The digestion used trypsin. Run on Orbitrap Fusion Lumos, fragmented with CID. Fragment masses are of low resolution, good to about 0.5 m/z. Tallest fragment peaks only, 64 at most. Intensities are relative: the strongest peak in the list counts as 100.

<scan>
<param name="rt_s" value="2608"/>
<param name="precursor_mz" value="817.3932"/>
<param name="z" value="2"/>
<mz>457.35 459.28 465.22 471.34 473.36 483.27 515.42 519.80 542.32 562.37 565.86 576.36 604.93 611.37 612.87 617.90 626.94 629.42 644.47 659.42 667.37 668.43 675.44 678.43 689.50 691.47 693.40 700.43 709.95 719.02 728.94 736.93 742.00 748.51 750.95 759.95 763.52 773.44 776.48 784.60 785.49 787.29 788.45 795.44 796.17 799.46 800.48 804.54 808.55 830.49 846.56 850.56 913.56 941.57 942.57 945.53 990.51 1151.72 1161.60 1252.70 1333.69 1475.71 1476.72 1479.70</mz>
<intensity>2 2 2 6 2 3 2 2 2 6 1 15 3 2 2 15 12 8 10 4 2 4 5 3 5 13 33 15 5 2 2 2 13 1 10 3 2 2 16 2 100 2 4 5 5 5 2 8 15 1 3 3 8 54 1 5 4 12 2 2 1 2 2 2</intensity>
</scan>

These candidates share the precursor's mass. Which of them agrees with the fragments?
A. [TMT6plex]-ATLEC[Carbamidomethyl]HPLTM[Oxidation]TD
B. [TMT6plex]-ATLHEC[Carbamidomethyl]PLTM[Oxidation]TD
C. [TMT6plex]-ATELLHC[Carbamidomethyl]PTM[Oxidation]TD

Selected: A, [TMT6plex]-ATLEC[Carbamidomethyl]HPLTM[Oxidation]TD.

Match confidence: secure, 99%
Identified fragments: 483.27 y4+, 693.40 y6+, 990.51 y8+, 667.37 y11++, 515.42 b3+, 644.47 b4+, 804.54 b5+, 941.57 b6+, 471.34 b6++, 519.80 b7++, 1151.72 b8+, 576.36 b8++, 1252.70 b9+, 626.94 b9++, 700.43 b10++, 750.95 b11++, 465.22 y4-H2O+, 675.44 y6-H2O+, 617.90 b9-H2O++, 691.47 b10-H2O++, 742.00 b11-H2O++, 776.48 a5+, 913.56 a6+, 808.55 parent-H2O++, 942.57 b6+ M+1